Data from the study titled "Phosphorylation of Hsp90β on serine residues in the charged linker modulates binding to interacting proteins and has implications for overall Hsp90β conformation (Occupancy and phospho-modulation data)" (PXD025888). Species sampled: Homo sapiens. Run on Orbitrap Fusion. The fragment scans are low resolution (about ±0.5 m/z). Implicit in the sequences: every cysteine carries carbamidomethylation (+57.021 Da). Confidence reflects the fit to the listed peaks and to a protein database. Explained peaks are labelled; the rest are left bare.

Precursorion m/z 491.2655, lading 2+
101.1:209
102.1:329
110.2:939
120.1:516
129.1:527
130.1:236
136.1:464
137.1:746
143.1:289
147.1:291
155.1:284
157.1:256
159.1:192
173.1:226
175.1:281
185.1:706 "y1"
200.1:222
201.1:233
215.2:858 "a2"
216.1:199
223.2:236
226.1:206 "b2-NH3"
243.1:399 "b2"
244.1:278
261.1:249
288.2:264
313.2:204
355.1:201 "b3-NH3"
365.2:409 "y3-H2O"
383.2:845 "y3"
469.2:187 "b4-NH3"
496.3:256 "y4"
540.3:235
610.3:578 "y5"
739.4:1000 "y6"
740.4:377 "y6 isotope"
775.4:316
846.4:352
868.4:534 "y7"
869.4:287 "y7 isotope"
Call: LEENLPTR[Label:13C(6)15N(4)]
Estimated confidence: 0.99
Mods: a heavy SILAC label on R8 | Calculated monoisotopic mass: 980.5166 Da | Precursor error: -0.2 ppm | Bonds covered: 6 of 7 | From protein: C2 domain-containing protein 5 (C2CD5, Q86YS7) | Residues: 454-461 | Organism: Homo sapiens | Neutral mass: 980.516 Da | Stretches of unproven order: P6-T7